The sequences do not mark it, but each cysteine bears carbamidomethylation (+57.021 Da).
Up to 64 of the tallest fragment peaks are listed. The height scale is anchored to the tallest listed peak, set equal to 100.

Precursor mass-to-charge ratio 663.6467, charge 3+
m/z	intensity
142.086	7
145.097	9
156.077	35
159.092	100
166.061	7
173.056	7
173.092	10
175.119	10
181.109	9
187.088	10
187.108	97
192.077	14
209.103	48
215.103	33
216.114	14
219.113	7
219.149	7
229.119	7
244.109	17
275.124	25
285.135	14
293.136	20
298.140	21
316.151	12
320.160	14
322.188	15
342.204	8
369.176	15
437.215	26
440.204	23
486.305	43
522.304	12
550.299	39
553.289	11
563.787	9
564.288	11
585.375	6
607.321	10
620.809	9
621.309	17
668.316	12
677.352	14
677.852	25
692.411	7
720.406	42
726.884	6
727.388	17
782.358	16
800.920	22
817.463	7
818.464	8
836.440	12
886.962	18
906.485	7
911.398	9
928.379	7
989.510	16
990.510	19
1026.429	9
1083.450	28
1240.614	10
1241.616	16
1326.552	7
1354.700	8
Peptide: AHLDLLGWGDENDIFHH
Match confidence: 0.99
Modified residues: none
Calculated monoisotopic mass: 1987.9177 Da
Matched intensity: 50%
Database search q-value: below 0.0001
Source protein: 3'-5' exonuclease (Pden_2609, A1B5A2)
Order not shown by the fragments: A1-H2
Annotation:
159.092	imm(W)
209.103	b2
720.406	b7
550.299	b5
156.077	y1
1083.450	y9
437.215	b4
275.124	y2-18
440.204	y3
293.136	y2
244.109	internal GW
782.358	y6
322.188	b3
285.135	internal FH
216.114	internal GW-28
668.316	y5
522.304	a5
553.289	y4
911.398	y7
181.109	a2
1026.429	y8
342.204	internal LDL
906.485	b8
219.113	b4^2+
173.056	internal GD
229.119	internal LD
692.411	a7
1326.552	y11
Probable second peptide in the scan: DVTAFVLGGHGDTMVPLTR (3+), giving y1 175.119, b2 215.103, b3 316.151, y4 486.305, y5 585.375, y7 817.463, y9 989.510, y12 1240.614

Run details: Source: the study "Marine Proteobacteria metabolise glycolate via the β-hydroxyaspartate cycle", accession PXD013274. Sampled organism(s): Paracoccus denitrificans PD1222. Recorded for this sample: strain: PD1222; material: cells; time: mid-exponential phase; extract: SDS lysate, tryptic peptides (SP3). The protease used was trypsin. The peptides were measured on Q Exactive.